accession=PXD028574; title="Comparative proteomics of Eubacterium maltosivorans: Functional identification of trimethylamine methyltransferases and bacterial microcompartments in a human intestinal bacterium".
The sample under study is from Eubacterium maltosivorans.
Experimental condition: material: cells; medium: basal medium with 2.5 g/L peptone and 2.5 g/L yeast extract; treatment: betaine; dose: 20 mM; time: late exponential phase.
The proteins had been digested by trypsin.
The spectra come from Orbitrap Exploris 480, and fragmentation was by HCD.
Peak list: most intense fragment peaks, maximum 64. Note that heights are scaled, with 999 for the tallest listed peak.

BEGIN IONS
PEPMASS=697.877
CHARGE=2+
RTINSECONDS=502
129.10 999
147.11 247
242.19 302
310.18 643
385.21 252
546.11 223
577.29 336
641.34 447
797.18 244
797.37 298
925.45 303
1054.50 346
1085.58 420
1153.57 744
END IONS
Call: IKVEKGSDIDYK (prob. 0.99)
Modifications: none; Formula: C62H103N15O21; Share of listed intensity explained: 88%; Backbone bonds with an ion: 7 of 11; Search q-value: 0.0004; Neutral mass: 1393.739 Da; Residues the ladder does not order: G6-D10
Peak assignments: 129.10 y1-H2O, 147.11 y1, 242.19 b2, 310.18 y2, 577.29 y10++, 641.34 y11++, 797.37 y7, 925.45 y8, 1054.50 y9, 1085.58 b10, 1153.57 y10